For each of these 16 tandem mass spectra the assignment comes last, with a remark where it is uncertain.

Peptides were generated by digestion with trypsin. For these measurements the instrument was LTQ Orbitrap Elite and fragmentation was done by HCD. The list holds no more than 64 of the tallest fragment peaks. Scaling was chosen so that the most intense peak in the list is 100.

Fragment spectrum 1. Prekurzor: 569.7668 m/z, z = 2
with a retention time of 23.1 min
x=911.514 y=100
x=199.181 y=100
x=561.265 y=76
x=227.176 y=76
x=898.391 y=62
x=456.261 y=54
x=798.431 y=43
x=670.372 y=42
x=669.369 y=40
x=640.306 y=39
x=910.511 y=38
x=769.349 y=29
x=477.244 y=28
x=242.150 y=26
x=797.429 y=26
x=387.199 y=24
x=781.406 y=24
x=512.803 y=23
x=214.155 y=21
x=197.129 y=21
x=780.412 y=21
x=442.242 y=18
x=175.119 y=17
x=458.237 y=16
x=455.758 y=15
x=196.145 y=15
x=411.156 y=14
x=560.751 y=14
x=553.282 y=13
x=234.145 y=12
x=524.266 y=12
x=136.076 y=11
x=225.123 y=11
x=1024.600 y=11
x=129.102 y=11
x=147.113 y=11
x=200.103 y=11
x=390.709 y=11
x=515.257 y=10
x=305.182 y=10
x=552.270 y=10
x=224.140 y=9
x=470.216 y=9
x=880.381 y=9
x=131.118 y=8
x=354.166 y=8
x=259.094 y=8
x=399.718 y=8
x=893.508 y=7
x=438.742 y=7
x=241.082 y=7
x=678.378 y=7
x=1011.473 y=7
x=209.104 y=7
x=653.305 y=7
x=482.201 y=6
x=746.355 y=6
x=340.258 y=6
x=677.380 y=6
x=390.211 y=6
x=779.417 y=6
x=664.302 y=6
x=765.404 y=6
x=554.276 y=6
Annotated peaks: none
Best hit: not identified
Measured neutral mass: 1137.519 Da

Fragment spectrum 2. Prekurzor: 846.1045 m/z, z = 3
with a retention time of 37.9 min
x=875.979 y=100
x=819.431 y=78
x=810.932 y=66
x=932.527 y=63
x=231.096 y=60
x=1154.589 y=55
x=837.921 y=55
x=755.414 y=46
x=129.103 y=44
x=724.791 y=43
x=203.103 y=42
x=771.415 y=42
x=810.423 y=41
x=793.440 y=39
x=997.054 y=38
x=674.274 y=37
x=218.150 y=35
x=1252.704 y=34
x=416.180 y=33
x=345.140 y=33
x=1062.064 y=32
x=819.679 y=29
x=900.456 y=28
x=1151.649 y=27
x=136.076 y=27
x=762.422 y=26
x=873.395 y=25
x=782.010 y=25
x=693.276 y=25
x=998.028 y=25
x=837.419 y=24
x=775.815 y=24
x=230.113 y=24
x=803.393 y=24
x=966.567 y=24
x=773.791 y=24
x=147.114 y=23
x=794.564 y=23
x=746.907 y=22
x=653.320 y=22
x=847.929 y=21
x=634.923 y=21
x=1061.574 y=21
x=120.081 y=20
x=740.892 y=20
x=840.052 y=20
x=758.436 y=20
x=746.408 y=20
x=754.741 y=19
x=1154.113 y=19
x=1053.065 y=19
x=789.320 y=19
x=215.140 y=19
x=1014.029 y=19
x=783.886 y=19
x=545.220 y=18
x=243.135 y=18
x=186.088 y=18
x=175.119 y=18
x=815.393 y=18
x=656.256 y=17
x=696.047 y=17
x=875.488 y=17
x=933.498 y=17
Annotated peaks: 147.114 y1 | 218.150 y2 | 966.567 y10 | 1151.649 y13 | 1252.704 y14 | 875.488 y18 2+ | 231.096 b2 | 345.140 b3 | 416.180 b4 | 545.220 b5 | 674.274 b6 | 129.103 y1-H2O | 746.408 y16-NH3 2+ | 810.423 y17-NH3 2+ | 656.256 b6-H2O | 203.103 a2 | 186.088 int. GGA | 746.907 y16-NH3 2+ isotope
Best hit: TQ(+0.98)NAEEIIQQQTGGAHAAVVTAVAK 40%; else TQN(+0.98)AEEIIQQQTGGAHAAVVTAVAK 35%
The site of the modification is ambiguous.
Measured neutral mass: 2535.292 Da

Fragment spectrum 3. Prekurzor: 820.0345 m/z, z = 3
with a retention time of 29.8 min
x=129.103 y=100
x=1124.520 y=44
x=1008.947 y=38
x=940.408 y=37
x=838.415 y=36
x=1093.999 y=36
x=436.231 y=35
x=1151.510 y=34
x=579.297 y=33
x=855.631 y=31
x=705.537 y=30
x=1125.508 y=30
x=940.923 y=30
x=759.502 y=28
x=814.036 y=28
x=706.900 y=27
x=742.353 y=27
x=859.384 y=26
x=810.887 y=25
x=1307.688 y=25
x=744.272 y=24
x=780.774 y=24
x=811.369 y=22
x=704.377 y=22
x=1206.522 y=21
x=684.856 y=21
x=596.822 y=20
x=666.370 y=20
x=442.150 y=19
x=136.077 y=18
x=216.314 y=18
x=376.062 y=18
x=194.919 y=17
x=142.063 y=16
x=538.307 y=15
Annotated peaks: 538.307 y4 | 666.370 y5 | 838.415 y7 | 1124.520 y10 | 940.408 y16 2+ | 1008.947 y17 2+ | 1093.999 y19 2+ | 1151.510 y20 2+ | 579.297 b5 | 742.353 b6 | 1206.522 b10 | 129.103 a1 | 814.036 prec-H2O 3+ | 136.077 Y immonium
Best hit: (+57.02)-VDGLHYFSDDKGNDGDQTYVR 30%
Measured neutral mass: 2457.082 Da

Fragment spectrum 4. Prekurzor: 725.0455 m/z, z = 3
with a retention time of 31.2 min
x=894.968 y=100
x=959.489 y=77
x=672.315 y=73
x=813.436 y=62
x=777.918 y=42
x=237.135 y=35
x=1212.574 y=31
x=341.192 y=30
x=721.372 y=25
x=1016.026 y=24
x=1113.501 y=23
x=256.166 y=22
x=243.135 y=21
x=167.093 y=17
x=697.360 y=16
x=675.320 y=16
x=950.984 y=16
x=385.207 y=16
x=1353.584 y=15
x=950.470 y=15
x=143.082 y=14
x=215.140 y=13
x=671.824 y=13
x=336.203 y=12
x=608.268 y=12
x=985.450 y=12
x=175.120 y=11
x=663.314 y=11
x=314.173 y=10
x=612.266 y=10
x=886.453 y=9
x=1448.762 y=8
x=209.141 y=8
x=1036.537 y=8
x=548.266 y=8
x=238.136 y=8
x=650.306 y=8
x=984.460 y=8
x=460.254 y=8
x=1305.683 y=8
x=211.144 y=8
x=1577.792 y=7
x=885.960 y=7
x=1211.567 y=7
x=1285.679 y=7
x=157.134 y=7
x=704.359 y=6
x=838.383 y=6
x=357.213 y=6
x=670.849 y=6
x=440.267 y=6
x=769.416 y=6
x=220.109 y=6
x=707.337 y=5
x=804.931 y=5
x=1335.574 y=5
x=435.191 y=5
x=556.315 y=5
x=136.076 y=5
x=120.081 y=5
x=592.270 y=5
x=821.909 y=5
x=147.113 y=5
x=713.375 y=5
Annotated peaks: 147.113 y1 | 341.192 y2 | 440.267 y3 | 556.315 y9 2+ | 670.849 y11 2+ | 721.372 y12 2+ | 777.918 y13 2+ | 813.436 y14 2+ | 894.968 y15 2+ | 959.489 y16 2+ | 1016.026 y17 2+ | 143.082 b2 | 256.166 b3 | 385.207 b4 | 548.266 b5 | 804.931 y14-NH3 2+ | 885.960 y15-H2O 2+ | 886.453 y15-NH3 2+ | 950.470 y16-H2O 2+ | 950.984 y16-NH3 2+ | 357.213 a4 | 215.140 int. IT | 243.135 int. IE | 314.173 int. AIE | 136.076 Y immonium
Best hit: AAIEYAITNDRDSVTLVH(+57.02)K 90%
Modifications: carbamidomethylation on H18
Calculated monoisotopic mass: 2172.1175 Da
Precursor mass error: -1.3 ppm
Measured neutral mass: 2172.115 Da

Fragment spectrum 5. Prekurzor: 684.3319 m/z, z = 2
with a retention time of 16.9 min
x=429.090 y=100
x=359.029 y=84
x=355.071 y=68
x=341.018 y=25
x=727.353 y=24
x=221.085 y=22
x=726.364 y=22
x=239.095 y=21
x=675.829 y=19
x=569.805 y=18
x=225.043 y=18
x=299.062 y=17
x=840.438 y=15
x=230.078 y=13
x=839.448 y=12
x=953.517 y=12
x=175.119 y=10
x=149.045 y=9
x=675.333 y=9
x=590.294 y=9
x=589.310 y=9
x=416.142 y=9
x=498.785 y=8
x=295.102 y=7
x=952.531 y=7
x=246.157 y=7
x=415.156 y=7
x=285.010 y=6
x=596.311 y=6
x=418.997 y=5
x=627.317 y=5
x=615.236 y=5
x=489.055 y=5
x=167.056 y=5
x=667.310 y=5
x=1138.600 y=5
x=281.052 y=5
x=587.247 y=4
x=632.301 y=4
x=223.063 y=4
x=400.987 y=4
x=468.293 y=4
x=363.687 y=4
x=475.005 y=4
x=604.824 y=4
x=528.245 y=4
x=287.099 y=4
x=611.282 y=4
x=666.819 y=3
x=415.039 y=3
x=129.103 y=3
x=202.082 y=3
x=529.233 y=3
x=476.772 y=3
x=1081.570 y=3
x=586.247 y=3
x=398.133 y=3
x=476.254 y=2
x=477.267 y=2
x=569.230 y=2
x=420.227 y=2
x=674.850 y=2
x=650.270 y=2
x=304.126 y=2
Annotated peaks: 175.119 y1 | 246.157 y2 | 589.310 y5 | 726.364 y6 | 363.687 y6 2+ | 839.448 y7 | 420.227 y7 2+ | 952.531 y8 | 476.772 y8 2+ | 1081.570 y9 | 1138.600 y10 | 569.805 y10 2+ | 627.317 y11 2+ | 230.078 b2 | 287.099 b3 | 416.142 b4 | 529.233 b5 | 398.133 b4-H2O | 202.082 a2 | 675.333 prec-H2O 2+ | 675.829 prec-NH3 2+
Best hit: NDGQ(+0.98)LLHNTQAR 95%
Modifications: deamidation on Q4
Calculated monoisotopic mass: 1366.6589 Da
Precursor mass error: -7.1 ppm
Measured neutral mass: 1366.649 Da

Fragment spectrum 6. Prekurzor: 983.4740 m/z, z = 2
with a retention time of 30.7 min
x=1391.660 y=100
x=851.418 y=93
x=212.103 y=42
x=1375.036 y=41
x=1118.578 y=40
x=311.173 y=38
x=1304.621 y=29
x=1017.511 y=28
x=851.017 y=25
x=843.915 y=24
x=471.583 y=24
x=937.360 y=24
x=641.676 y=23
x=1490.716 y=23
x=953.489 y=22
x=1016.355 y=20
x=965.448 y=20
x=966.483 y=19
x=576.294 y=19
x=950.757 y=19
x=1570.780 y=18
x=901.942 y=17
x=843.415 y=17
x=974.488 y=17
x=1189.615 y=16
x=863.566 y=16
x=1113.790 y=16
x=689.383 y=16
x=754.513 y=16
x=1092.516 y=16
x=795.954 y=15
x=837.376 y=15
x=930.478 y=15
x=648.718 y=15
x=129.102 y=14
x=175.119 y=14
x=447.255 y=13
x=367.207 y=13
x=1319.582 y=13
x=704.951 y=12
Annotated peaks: 447.255 y4 | 576.294 y5 | 689.383 y6 | 1017.511 y9 | 1118.578 y10 | 1189.615 y11 | 1304.621 y12 | 1391.660 y13 | 1490.716 y14 | 851.418 y16 2+ | 901.942 y17 2+ | 129.102 y1-H2O | 212.103 int. PN
Best hit: YTPNVSDATEAQIQ(+0.98)QATK 95%
Modifications: deamidation on Q14
Calculated monoisotopic mass: 1964.9327 Da
Precursor mass error: +0.4 ppm
Measured neutral mass: 1964.933 Da

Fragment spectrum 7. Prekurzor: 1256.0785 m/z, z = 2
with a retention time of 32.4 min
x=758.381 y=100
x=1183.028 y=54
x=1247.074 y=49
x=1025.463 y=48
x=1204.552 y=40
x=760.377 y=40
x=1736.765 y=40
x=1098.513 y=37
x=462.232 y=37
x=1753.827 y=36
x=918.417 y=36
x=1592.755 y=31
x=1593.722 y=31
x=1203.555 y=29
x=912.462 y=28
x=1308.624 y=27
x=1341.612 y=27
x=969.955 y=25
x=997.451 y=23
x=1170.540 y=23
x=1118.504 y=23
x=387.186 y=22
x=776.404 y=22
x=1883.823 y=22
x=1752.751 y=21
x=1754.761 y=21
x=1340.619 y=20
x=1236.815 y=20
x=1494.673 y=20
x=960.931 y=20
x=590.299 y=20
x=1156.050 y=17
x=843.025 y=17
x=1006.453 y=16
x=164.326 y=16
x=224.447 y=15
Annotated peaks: 462.232 y3 | 590.299 y4 | 758.381 y6 | 918.417 y7 | 1203.555 y10 | 1340.619 y11 | 387.186 b4 | 912.462 b8 | 1170.540 b10 | 1592.755 b14 | 1752.751 b15 | 960.931 b17 2+ | 1247.074 prec-NH3 2+ | 1204.552 y10 isotope | 1341.612 y11 isotope
Best hit: TVDALQFHEEHGEVC(+57.02)PAQWEK via the M+1 peak 90%
Modifications: carbamidomethylation on C15
Calculated monoisotopic mass: 2509.1332 Da
Measured neutral mass: 2510.142 Da (M+1 peak)

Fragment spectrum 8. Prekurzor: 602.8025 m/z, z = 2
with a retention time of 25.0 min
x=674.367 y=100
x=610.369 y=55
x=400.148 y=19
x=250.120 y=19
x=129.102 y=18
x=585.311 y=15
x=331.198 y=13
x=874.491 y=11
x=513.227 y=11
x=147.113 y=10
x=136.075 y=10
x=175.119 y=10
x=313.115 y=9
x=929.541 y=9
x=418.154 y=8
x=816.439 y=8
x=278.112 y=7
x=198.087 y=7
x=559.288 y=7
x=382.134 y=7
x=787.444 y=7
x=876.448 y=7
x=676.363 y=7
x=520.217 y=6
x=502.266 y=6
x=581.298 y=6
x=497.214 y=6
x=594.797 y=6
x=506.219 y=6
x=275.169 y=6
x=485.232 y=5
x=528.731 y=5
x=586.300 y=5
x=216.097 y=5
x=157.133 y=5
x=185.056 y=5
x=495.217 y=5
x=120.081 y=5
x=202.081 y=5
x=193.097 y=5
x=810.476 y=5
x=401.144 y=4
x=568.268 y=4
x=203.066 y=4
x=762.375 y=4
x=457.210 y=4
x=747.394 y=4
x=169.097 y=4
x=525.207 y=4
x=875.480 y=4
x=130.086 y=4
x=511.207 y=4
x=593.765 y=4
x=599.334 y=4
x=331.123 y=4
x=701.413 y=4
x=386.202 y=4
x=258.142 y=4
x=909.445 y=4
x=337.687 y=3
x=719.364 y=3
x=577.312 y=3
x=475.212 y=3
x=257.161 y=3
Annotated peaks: 175.119 y1 | 577.312 y5 | 674.367 y6 | 337.687 y6 2+ | 787.444 y7 | 874.491 y8 | 203.066 b2 | 331.123 b3 | 418.154 b4 | 610.369 y6-CH4SO | 185.056 b2-H2O | 313.115 b3-H2O | 400.148 b4-H2O | 513.227 b5-H2O
Best hit: N(+0.98)SQSIPAAM(+15.99)LR 75%; else NSQ(+0.98)SIPAAM(+15.99)LR 20%
The site of the modification is ambiguous.
Measured neutral mass: 1203.590 Da

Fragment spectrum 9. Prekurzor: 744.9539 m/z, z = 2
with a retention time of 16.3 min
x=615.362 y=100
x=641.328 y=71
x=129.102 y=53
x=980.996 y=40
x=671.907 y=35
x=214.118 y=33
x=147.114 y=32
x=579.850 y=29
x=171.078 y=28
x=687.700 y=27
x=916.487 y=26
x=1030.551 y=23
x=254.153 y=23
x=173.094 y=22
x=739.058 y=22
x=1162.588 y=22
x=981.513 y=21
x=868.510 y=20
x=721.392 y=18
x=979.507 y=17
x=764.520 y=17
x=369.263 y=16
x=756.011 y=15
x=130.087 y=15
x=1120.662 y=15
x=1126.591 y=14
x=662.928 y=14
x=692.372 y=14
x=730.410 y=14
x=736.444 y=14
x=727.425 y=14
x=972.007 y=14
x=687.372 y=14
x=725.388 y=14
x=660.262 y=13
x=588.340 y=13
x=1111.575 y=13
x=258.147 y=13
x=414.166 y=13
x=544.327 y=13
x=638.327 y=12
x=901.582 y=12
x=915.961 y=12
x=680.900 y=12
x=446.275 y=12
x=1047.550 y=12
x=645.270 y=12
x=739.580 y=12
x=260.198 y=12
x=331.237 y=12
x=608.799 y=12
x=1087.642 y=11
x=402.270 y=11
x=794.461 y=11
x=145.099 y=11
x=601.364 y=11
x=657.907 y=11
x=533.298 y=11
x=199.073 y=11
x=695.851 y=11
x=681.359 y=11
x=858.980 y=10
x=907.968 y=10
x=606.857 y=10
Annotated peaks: 147.114 y1 | 260.198 y2 | 331.237 y3 | 402.270 y4 | 588.340 y6 | 1120.662 y10 | 369.263 b3 | 764.520 b6 | 901.582 b7 | 1087.642 b9 | 544.327 b9 2+ | 579.850 b10 2+ | 615.362 b11 2+ | 671.907 b12 2+ | 129.102 y1-H2O | 130.087 y1-NH3 | 606.857 b11-NH3 2+ | 736.444 prec-NH3 2+
Best hit: VLRPLK(+57.02)HGEAALK 70%
Measured neutral mass: 1487.893 Da

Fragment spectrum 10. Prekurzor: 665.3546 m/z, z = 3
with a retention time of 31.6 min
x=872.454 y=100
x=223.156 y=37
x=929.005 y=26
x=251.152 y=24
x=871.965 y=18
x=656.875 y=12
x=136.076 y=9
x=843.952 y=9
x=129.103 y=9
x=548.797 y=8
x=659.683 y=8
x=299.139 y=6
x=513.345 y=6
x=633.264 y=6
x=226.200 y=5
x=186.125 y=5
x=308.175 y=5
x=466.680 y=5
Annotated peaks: 656.875 y12 2+ | 843.952 y16 2+ | 872.454 y17 2+ | 929.005 y18 2+ | 251.152 b2 | 308.175 b3 | 223.156 a2 | 659.683 prec-NH3 3+
Best hit: HIGSSAEQ(+0.98)RQELLAAVGAR 25%; else HIGSSAEQRQ(+0.98)ELLAAVGAR 25%
The site of the modification is ambiguous.
Measured neutral mass: 1993.042 Da

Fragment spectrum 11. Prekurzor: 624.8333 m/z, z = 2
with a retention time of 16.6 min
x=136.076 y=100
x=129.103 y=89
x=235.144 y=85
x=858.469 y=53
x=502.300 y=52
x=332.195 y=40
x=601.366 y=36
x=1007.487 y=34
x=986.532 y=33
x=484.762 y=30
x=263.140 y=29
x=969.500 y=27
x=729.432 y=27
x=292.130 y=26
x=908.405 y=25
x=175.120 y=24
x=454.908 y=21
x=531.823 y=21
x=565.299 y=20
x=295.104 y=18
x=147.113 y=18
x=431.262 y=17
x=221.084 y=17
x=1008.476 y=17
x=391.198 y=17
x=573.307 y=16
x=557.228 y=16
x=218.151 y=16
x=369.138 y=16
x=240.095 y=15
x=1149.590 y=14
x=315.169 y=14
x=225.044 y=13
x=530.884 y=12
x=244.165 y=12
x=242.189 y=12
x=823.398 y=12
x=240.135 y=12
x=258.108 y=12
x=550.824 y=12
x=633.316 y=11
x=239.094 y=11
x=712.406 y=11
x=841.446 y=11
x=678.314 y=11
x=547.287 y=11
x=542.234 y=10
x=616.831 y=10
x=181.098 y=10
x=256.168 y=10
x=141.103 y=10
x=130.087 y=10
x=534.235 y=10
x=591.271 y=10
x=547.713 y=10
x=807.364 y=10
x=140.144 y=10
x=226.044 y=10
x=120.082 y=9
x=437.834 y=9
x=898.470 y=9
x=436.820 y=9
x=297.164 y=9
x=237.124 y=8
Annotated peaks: 147.113 y1 | 218.151 y2 | 332.195 y3 | 431.262 y4 | 502.300 y5 | 601.366 y6 | 729.432 y7 | 858.469 y8 | 986.532 y9 | 1149.590 y10 | 263.140 b2 | 391.198 b3 | 129.103 y1-H2O | 130.087 y1-NH3 | 315.169 y3-NH3 | 712.406 y7-NH3 | 841.446 y8-NH3 | 969.500 y9-NH3 | 235.144 a2 | 258.108 int. QQ(+0.98) | 292.130 int. YQ | 136.076 Y immonium
Best hit: VYQQ(+0.98)QVAVNAK 95%; else VYQQQ(+0.98)VAVNAK 5%
The site of the modification is ambiguous.
Modifications: deamidation on Q4
Calculated monoisotopic mass: 1247.6510 Da
Precursor mass error: +0.8 ppm
Measured neutral mass: 1247.652 Da

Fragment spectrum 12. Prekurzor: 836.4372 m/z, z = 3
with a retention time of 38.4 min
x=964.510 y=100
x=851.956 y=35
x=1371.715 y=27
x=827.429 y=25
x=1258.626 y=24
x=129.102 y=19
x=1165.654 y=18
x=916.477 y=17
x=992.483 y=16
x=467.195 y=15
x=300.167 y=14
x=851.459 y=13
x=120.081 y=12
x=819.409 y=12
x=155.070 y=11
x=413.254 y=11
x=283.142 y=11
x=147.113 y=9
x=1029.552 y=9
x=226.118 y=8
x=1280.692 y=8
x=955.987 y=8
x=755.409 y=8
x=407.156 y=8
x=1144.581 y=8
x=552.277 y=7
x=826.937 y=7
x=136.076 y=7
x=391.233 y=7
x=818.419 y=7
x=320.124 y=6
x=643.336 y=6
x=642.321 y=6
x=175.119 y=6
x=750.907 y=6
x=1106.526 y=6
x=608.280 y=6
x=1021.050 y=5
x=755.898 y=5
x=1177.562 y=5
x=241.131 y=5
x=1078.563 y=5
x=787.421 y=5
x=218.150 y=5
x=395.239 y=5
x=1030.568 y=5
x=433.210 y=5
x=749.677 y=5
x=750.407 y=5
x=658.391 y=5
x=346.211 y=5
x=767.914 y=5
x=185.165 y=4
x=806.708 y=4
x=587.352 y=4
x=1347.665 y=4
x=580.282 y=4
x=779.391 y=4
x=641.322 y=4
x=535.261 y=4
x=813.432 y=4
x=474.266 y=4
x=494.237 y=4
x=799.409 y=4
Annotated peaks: 175.119 y1 | 767.914 y13 2+ | 851.956 y15 2+ | 964.510 y17 2+ | 1021.050 y18 2+ | 1078.563 y19 2+ | 467.195 b4 | 580.282 b5 | 992.483 y8-NH3 | 955.987 y17-NH3 2+ | 226.118 int. PAG | 320.124 int. GFD | 433.210 int. GFDL | 120.081 F immonium
Best hit: FGFDLPQPAGQQVLN(+0.98)SRPEHIR 30%; else FGFDLPQPAGQQ(+0.98)VLNSRPEHIR 25%; else FGFDLPQPAGQ(+0.98)QVLNSRPEHIR 25%
The site of the modification is ambiguous.
Measured neutral mass: 2506.290 Da

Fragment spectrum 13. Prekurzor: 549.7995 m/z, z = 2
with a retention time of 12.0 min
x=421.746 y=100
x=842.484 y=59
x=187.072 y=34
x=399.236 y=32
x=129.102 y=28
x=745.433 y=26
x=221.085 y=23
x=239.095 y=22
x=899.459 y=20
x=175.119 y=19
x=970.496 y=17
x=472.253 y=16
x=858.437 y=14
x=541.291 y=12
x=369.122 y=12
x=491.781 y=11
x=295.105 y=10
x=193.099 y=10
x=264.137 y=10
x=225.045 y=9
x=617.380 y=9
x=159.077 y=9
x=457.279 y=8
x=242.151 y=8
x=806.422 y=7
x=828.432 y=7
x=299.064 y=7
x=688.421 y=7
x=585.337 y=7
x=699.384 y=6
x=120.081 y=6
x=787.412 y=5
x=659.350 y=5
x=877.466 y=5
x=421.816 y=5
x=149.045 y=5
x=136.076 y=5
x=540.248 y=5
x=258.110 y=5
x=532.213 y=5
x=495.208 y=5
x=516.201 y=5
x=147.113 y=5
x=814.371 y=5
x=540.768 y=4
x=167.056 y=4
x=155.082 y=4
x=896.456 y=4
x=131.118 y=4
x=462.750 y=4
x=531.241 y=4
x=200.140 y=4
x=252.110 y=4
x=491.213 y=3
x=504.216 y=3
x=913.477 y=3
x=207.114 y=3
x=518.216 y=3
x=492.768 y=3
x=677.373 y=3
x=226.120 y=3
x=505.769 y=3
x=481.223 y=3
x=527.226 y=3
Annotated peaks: 175.119 y1 | 472.253 y4 | 585.337 y5 | 699.384 y6 | 828.432 y7 | 899.459 y8 | 970.496 y9 | 200.140 b2 | 462.750 b9 2+ | 541.291 prec-NH3 2+
Best hit: KAAQ(+0.98)NIPAER 90%; else KAAQN(+0.98)IPAER 10%
The site of the modification is ambiguous.
Modifications: deamidation on Q4
Calculated monoisotopic mass: 1097.5829 Da
Precursor mass error: +1.4 ppm
Measured neutral mass: 1097.584 Da

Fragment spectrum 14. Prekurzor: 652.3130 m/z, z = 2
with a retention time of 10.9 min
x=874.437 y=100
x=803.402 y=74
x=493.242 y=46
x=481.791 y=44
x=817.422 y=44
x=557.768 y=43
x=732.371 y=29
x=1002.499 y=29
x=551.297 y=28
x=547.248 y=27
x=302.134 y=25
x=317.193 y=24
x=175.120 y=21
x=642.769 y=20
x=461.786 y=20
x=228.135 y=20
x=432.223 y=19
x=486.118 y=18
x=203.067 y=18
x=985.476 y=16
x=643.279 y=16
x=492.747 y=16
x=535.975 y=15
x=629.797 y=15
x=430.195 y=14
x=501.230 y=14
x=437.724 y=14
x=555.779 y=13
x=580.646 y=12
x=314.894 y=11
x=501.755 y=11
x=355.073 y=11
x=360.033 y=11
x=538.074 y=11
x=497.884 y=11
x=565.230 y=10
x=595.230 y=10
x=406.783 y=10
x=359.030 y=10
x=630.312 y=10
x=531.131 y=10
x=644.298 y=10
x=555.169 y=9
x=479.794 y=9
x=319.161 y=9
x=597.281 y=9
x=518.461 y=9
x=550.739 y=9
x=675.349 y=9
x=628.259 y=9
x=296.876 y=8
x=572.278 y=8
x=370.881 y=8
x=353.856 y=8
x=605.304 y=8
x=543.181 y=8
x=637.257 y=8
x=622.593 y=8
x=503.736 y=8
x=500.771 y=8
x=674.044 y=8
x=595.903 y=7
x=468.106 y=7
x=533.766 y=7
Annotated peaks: 175.120 y1 | 317.193 y3 | 432.223 y4 | 547.248 y5 | 732.371 y6 | 803.402 y7 | 874.437 y8 | 437.724 y8 2+ | 1002.499 y9 | 501.755 y9 2+ | 203.067 b2 | 302.134 b3 | 430.195 b4 | 501.230 b5 | 572.278 b6 | 985.476 y9-NH3 | 492.747 y9-H2O 2+ | 493.242 y9-NH3 2+ | 228.135 int. VQ
Best hit: SDVQAAK(+57.02)DDAAR 75%
Measured neutral mass: 1302.611 Da

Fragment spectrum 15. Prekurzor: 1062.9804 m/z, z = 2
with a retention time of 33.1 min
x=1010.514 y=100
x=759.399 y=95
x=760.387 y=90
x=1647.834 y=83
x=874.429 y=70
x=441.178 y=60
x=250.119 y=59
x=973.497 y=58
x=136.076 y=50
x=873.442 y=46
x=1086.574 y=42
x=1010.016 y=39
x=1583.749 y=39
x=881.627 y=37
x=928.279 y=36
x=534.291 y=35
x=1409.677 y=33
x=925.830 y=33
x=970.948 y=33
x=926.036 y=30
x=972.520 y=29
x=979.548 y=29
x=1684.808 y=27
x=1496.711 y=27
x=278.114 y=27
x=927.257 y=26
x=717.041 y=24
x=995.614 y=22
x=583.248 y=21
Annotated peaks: 534.291 y5 | 760.387 y7 | 874.429 y8 | 973.497 y9 | 1086.574 y10 | 1409.677 y12 | 1496.711 y13 | 1583.749 y14 | 278.114 b2 | 441.178 b3 | 250.119 a2 | 136.076 Y immonium
Best hit: NYYTSSC(+57.02)YLVNPQ(+0.98)ATTNK 65%; else NYYTSSC(+57.02)YLVN(+0.98)PQATTNK 25%
The site of the modification is ambiguous.
Measured neutral mass: 2123.946 Da

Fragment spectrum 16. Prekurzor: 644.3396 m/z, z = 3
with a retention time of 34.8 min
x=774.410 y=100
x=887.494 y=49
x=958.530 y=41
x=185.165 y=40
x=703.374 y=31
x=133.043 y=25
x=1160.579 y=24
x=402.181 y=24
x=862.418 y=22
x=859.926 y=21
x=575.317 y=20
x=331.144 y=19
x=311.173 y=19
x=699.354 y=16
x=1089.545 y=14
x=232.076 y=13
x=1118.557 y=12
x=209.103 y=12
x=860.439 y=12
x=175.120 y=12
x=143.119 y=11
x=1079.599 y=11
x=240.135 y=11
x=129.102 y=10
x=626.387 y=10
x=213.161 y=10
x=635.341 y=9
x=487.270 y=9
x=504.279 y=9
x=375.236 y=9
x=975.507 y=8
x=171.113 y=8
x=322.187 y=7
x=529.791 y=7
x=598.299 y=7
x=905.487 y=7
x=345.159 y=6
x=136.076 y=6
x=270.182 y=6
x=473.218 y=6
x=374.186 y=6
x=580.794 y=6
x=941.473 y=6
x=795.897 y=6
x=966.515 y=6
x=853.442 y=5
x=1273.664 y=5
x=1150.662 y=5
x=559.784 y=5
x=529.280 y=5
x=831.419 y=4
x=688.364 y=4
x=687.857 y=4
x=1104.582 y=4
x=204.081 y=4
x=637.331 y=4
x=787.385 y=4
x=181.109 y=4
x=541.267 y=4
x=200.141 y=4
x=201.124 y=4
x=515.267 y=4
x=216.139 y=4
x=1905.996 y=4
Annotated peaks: 175.120 y1 | 598.299 y4 | 699.354 y5 | 862.418 y6 | 975.507 y7 | 1089.545 y8 | 1160.579 y9 | 580.794 y9 2+ | 1273.664 y10 | 637.331 y10 2+ | 687.857 y11 2+ | 795.897 y13 2+ | 831.419 y14 2+ | 859.926 y15 2+ | 213.161 b2 | 270.182 b3 | 787.385 y13-NH3 2+ | 185.165 a2 | 136.076 Y immonium | 688.364 y11 2+ isotope
Best hit: VLGASETIANIYTTQH(+57.02)R 70%
Measured neutral mass: 1929.997 Da